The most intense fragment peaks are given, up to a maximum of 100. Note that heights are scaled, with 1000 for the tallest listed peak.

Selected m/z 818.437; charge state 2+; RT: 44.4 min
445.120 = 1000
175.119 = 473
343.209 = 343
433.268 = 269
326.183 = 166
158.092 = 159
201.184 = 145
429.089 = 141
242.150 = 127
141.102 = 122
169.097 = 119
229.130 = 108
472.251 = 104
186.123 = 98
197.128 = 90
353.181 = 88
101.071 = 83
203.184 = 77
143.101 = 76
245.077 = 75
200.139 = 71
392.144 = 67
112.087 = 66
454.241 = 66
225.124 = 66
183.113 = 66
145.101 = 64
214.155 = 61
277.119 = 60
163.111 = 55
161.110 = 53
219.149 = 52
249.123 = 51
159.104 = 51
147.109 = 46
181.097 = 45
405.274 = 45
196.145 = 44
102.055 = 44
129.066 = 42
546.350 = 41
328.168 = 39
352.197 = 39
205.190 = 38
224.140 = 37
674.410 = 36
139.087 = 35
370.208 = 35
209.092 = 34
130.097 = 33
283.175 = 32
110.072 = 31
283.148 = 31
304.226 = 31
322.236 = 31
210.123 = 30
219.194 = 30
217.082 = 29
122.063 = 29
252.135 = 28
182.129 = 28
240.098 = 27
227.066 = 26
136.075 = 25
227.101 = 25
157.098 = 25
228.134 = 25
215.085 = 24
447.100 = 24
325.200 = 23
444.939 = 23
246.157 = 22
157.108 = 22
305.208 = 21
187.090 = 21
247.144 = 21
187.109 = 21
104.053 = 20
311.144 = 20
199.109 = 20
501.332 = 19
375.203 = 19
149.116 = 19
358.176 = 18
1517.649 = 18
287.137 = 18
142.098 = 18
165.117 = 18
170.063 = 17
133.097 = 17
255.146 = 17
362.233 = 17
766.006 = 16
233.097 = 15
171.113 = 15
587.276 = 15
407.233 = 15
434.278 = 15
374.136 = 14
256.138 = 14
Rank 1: [iTRAQ8plex]-QIQVFEDEPAR
Conf.: 0.99
Elemental formula: C65[13C]7H114N19[15N]O23; Monoisotopic mass: 1634.8571 Da; Order not fixed by the main ion series: V4-E6
Assigned peaks: 175.119: y1+; 246.157: y2+; 343.209: y3+; 472.251: y4+; 587.276: y5+; 433.268: b1+; 546.350: b2+; 674.410: b3+; 157.108: y1-H2O+; 158.092: y1-NH3+; 229.130: y2-NH3+; 325.200: y3-H2O+; 326.183: y3-NH3+; 454.241: y4-H2O+; 405.274: a1+; 374.136: FED-H2O internal; 375.203: QVF internal; 392.144: FED internal; 101.071: imm(Q); 102.055: imm(E); 112.087: imm(R-NH3); 305.208: intact tag; 434.278: b1+ iso1

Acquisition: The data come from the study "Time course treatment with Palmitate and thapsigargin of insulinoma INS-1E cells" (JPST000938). Species of origin: Rattus rattus. Experimental condition: material: INS-1E insulinoma cells; strain: INS-1E. Protease for the digest: trypsin. Spectra from LTQ Orbitrap Velos, fragmentation method HCD.